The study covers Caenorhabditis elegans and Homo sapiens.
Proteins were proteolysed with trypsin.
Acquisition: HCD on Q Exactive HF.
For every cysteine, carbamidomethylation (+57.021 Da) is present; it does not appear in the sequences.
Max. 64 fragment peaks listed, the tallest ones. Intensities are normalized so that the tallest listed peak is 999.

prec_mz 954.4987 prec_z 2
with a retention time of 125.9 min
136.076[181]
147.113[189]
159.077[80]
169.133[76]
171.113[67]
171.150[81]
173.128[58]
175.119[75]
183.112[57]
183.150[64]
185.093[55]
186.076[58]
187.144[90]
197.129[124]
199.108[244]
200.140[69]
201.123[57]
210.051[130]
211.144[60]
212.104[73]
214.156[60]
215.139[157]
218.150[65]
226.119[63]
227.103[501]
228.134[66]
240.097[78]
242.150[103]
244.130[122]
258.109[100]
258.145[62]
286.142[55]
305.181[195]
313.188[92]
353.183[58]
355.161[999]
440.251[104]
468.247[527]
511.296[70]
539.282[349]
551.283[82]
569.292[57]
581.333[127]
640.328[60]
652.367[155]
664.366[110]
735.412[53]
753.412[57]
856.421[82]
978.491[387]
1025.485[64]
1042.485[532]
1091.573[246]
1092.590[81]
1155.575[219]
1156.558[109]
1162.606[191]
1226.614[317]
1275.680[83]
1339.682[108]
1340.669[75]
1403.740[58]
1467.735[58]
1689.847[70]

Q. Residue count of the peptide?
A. 17 residues.

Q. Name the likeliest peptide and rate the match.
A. LTPEQLAIGEQM(+15.99)IYSAK [near certain]

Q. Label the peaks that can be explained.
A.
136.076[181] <imm. Y>
147.113[189] <y1>
159.077[80] <?>
169.133[76] <?>
171.113[67] <?>
171.150[81] <?>
173.128[58] <?>
175.119[75] <?>
183.112[57] <?>
183.150[64] <?>
185.093[55] <?>
186.076[58] <?>
187.144[90] <a2>
197.129[124] <b2-18>
199.108[244] <?>
200.140[69] <y2-18>
201.123[57] <y2-17>
210.051[130] <?>
211.144[60] <?>
212.104[73] <?>
214.156[60] <?>
215.139[157] <b2>
218.150[65] <y2>
226.119[63] <?>
227.103[501] <?>
228.134[66] <?>
240.097[78] <?>
242.150[103] <int AIG>
244.130[122] <?>
258.109[100] <?>
258.145[62] <?>
286.142[55] <?>
305.181[195] <y3>
313.188[92] <int QLA>
353.183[58] <?>
355.161[999] <int PEQ>
440.251[104] <?>
468.247[527] <y4>
511.296[70] <?>
539.282[349] <int PEQLA>
551.283[82] <b5-18>
569.292[57] <b5>
581.333[127] <y5>
640.328[60] <?>
652.367[155] <int PEQLAI>
664.366[110] <b6-18>
735.412[53] <b7-18>
753.412[57] <b7>
856.421[82] <y7>
978.491[387] <y9-64>
1025.485[64] <?>
1042.485[532] <y9>
1091.573[246] <y10-64>
1092.590[81] <?>
1155.575[219] <y10>
1156.558[109] <?>
1162.606[191] <b11-18>
1226.614[317] <y11>
1275.680[83] <?>
1339.682[108] <y12>
1340.669[75] <?>
1403.740[58] <?>
1467.735[58] <y13>
1689.847[70] <?>

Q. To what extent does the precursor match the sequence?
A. Calc. m/z 954.4928, error +6.2 ppm.

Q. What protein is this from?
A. Putative rRNA methyltransferase (CELE_H06I04.3, Q9N5N9, Caenorhabditis elegans), residues 629 to 645.

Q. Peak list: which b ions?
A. b2, b5 and b7.

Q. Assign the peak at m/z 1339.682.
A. Assignment for m/z 1339.682: y12, i.e. the last 12 residues (LAIGEQMIYSAK), charge 1+.